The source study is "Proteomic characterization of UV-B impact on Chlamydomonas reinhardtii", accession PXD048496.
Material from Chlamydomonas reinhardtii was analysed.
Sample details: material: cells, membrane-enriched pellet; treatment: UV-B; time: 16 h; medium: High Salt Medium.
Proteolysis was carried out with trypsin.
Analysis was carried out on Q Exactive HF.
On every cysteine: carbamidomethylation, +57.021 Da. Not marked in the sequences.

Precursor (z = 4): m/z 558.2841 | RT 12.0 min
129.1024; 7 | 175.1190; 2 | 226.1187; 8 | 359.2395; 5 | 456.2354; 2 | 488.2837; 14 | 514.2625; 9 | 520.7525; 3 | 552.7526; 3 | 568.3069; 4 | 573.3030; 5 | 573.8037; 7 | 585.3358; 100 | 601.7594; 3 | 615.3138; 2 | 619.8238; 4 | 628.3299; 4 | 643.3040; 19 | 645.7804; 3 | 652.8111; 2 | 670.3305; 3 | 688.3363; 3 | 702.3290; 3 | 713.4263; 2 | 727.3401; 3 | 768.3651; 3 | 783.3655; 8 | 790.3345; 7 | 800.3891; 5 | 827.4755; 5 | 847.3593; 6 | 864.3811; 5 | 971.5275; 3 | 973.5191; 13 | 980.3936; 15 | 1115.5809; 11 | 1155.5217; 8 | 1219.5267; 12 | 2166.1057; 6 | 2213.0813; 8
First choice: EREVEM(ox)GKEDLANKPEAIR
Match confidence: 0.99
PTMs: oxidation on M6; Formula: C92H156N28O34S; Calculated mass: 2229.1059 Da; Precursor error: +0.6 ppm; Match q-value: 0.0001; Neutral mass: 2229.107 Da
Annotation:
y1: 175.1190
y3: 359.2395
y4: 488.2837
b4: 514.2625
b9^2: 552.7526
y5-17: 568.3069
y5: 585.3358
b10-17^2: 601.7594
a5: 615.3138
y11-17^2: 619.8238
y11^2: 628.3299
b5: 643.3040
b12^2: 702.3290
y6: 713.4263
b7-64: 783.3655
b6: 790.3345
y7: 827.4755
b7: 847.3593
b10-64: 1155.5217
b10: 1219.5267